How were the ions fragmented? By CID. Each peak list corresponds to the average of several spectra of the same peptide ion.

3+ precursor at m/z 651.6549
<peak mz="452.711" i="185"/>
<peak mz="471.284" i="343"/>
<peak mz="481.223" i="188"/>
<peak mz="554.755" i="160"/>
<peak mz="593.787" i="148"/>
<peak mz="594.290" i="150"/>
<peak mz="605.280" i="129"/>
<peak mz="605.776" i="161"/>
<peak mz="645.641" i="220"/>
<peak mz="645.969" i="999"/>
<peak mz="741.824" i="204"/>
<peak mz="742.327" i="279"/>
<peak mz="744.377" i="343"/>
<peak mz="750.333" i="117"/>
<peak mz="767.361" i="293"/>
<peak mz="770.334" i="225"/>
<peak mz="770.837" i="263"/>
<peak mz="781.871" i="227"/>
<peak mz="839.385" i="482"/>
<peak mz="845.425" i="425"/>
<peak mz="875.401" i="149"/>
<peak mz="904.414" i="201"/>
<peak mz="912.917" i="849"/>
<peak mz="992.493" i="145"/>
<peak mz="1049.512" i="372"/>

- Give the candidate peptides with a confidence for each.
  KFDTQFHGFTGTDGPLGK
Conf.: very strong, 99%

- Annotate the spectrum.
  452.711 -> b(7)^2, 471.284 -> y(5), 481.223 -> b(8)^2, 554.755 -> b(9)^2, 593.787 -> y(12)^2, 594.290 -> y(12)^2 isotope, 605.280 -> b(10)^2, 605.776 -> b(10)^2 isotope, 645.641 -> precursor-H2O^3, 645.969 -> precursor-NH3^3, 741.824 -> b(13)^2, 742.327 -> b(13)^2 isotope, 744.377 -> y(8), 750.333 -> b(6)-NH3, 767.361 -> b(6), 770.334 -> b(14)^2, 770.837 -> b(14)^2 isotope, 781.871 -> y(15)^2, 839.385 -> y(16)^2, 845.425 -> y(9), 875.401 -> b(16)^2, 904.414 -> b(7), 912.917 -> y(17)^2, 992.493 -> y(10), 1049.512 -> y(11)